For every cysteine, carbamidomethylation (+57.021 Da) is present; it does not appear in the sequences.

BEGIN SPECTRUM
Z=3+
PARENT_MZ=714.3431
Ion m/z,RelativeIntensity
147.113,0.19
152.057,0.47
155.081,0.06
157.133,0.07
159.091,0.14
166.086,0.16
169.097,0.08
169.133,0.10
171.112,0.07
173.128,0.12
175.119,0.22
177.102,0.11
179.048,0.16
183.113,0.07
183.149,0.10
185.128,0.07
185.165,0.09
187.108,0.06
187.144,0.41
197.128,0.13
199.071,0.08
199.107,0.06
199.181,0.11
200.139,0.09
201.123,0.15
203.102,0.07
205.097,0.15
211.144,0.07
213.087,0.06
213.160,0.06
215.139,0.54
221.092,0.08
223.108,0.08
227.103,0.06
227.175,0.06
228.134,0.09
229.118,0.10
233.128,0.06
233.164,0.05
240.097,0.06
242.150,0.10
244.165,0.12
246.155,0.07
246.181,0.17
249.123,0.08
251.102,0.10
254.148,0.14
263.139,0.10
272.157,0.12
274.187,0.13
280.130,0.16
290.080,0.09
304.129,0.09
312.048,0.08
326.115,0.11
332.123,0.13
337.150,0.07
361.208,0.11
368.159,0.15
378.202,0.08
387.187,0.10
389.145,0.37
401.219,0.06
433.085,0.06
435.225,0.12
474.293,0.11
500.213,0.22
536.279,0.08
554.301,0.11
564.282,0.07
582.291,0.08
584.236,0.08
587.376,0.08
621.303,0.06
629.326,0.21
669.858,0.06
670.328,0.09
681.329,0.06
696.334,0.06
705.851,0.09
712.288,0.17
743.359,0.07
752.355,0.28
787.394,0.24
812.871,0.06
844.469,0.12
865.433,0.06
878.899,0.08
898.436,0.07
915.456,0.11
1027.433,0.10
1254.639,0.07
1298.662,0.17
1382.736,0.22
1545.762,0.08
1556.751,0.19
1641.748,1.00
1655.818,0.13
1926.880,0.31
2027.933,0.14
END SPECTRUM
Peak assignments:
  175.119 y1 +R
  274.187 y2 +V
  629.326 y5 +PEE
  787.394 y7 +GT
  915.456 y8 +Q
  1641.748 y14
  878.899 y15^2+ +D
  1926.880 y17 +GL
  2027.933 y18 +T
  215.139 b2 +IT
  272.157 b3 +G
  812.871 y14-17^2+
  197.128 b2-18
  254.148 b3-18
  898.436 b9-18
  187.144 a2
  244.165 a3
  387.187 int TGLD
Likeliest peptide: ITGLDPAEPYFQGTPEEVR with a sodium ion in place of a proton (+21.982 Da); the site is not settled - 90%
Protein: Pancreatic triacylglycerol lipase (Pnlip, Q6P8U6)
Organism: Mus musculus
Precursor neutral mass: 2140.007 Da

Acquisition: The biological source of the sample is Mus musculus. Sample conditions: strain: NOD; material: pancreatic islets. Enzymatic digestion was performed using trypsin. Measurements were performed with timsTOF as the instrument. Processing: isotope clusters collapsed and converted to charge 1; other peaks left as measured.